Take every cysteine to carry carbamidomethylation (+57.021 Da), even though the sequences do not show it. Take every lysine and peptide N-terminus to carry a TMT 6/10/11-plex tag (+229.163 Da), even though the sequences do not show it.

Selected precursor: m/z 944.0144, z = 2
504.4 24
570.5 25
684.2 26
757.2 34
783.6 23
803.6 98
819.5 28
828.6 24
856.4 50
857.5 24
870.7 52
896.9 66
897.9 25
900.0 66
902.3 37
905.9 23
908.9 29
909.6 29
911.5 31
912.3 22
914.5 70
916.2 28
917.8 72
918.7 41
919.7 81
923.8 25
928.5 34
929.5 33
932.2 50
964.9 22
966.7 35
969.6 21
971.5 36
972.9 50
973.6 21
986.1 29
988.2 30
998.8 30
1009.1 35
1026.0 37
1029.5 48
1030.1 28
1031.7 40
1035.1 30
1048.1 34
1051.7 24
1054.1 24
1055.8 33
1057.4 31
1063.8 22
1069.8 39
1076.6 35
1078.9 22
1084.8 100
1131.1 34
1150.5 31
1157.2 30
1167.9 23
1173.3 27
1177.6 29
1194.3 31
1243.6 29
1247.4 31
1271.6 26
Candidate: GCYFVLDWLQK (95%)
Chemical formula: C84[13C]8H137N17[15N]2O21S
Monoisotopic mass: 1886.0166 Da
Precursor error: -1.3 ppm
Matched intensity: 15%
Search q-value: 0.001
Stretches of unproven order: G1-V5, W8-L9, Q10-K11
Peaks accounted for:
504.4 24 y2
570.5 25 unassigned
684.2 26 unassigned
757.2 34 unassigned
783.6 23 unassigned
803.6 98 y4
819.5 28 unassigned
828.6 24 unassigned
856.4 50 b5
857.5 24 b5 13C
870.7 52 unassigned
896.9 66 unassigned
897.9 25 unassigned
900.0 66 unassigned
902.3 37 unassigned
905.9 23 unassigned
908.9 29 unassigned
909.6 29 unassigned
911.5 31 unassigned
912.3 22 unassigned
914.5 70 unassigned
916.2 28 unassigned
917.8 72 unassigned
918.7 41 unassigned
919.7 81 unassigned
923.8 25 unassigned
928.5 34 unassigned
929.5 33 unassigned
932.2 50 unassigned
964.9 22 unassigned
966.7 35 unassigned
969.6 21 b6
971.5 36 unassigned
972.9 50 unassigned
973.6 21 unassigned
986.1 29 unassigned
988.2 30 unassigned
998.8 30 unassigned
1009.1 35 unassigned
1026.0 37 unassigned
1029.5 48 unassigned
1030.1 28 unassigned
1031.7 40 y6
1035.1 30 unassigned
1048.1 34 unassigned
1051.7 24 unassigned
1054.1 24 unassigned
1055.8 33 unassigned
1057.4 31 unassigned
1063.8 22 unassigned
1069.8 39 unassigned
1076.6 35 unassigned
1078.9 22 unassigned
1084.8 100 b7
1131.1 34 unassigned
1150.5 31 unassigned
1157.2 30 unassigned
1167.9 23 unassigned
1173.3 27 unassigned
1177.6 29 unassigned
1194.3 31 unassigned
1243.6 29 unassigned
1247.4 31 unassigned
1271.6 26 unassigned

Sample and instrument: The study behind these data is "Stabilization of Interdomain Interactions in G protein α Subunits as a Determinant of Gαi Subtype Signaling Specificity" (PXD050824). Species of origin: Homo sapiens. The proteins had been digested by trypsin. Fragmentation by CID; spectra measured on Orbitrap Fusion. Fragment masses are of low resolution, good to about 0.5 m/z.